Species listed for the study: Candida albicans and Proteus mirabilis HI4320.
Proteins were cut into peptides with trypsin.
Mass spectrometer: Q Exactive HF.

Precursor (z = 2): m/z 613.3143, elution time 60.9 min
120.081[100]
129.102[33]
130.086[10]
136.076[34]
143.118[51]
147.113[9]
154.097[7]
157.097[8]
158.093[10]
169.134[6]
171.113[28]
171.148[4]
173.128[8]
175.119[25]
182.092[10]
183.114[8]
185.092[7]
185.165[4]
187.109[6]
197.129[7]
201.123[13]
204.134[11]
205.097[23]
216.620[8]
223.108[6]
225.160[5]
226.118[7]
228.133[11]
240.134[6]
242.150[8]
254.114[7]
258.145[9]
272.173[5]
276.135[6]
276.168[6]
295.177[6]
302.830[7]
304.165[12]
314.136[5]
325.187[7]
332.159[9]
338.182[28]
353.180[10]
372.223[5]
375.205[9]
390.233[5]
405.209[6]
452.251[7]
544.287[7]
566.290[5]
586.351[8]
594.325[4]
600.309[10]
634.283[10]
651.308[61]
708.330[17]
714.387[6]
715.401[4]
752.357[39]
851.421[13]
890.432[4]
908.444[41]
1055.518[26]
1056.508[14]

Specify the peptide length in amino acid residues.
A total of 11 residues.

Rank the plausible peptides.
AVFGVTPSEYR (prob. 99%)

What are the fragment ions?
120.081: Imm-F
651.308: y5
143.118: a2
908.444: y8
752.357: y6
136.076: Imm-Y
129.102: internal-GV-CO
171.113: b2
338.182: y2
1055.518: y9
175.119: y1
205.097: internal-FG
851.421: y7
201.123: internal-VT
304.165: internal-VFG
634.283: y5-NH3
158.093: y1-NH3
258.145: internal-GVT
375.205: b4
157.097: internal-GV
173.128: internal-VT-CO
183.114: internal-VT-H2O
185.092: internal-PS
240.134: internal-GVT-H2O
314.136: internal-PSE
890.432: y8-H2O

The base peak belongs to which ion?
At m/z 120.081 the ion is Imm-F, which denotes the immonium ion of phenylalanine.

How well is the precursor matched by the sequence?
m/z calculated: 613.3142. Resulting error: +0.1 ppm.